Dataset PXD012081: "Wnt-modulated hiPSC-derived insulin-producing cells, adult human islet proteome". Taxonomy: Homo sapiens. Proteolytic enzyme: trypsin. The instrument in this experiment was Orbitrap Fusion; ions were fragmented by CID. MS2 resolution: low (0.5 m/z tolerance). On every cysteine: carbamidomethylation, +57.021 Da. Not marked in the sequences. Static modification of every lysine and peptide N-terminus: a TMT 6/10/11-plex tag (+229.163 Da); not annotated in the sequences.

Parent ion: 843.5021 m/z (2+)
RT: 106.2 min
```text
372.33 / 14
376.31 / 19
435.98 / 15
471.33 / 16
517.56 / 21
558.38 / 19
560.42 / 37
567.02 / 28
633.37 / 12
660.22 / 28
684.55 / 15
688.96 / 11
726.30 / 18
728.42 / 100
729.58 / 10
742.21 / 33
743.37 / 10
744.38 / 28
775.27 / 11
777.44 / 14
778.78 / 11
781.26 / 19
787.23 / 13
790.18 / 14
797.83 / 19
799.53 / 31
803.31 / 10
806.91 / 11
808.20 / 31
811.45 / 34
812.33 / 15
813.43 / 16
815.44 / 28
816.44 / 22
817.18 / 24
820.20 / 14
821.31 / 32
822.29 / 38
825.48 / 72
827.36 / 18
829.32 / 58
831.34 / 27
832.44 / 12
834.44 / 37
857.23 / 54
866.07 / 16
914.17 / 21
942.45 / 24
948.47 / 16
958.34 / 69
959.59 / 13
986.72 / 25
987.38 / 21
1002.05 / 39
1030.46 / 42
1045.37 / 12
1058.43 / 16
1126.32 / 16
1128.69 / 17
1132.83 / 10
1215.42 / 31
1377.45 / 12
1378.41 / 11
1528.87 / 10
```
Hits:
1. AAVSWLTPAPSK - 99%
Modifications: only the fixed ones
Monoisotopic mass: 1684.9918 Da
Intensity explained: 37%
Cleavages seen: 8 of 11
Protein match: Interferon-stimulated 20 kDa exonuclease-like 2 (ISG20L2, Q9H9L3)
Protein positions: 96-107
Species: Homo sapiens
Interpreted peaks: 372.33 -> b2, 376.31 -> y1, 471.33 -> b3, 558.38 -> b4, 560.42 -> y3, 726.30 -> b5-18, 728.42 -> y5, 729.58 -> y5+i, 744.38 -> b5, 829.32 -> y6, 834.44 -> p-18(2+), 857.23 -> b6, 942.45 -> y7, 958.34 -> b7, 1126.32 -> b9, 1128.69 -> y8, 1215.42 -> y9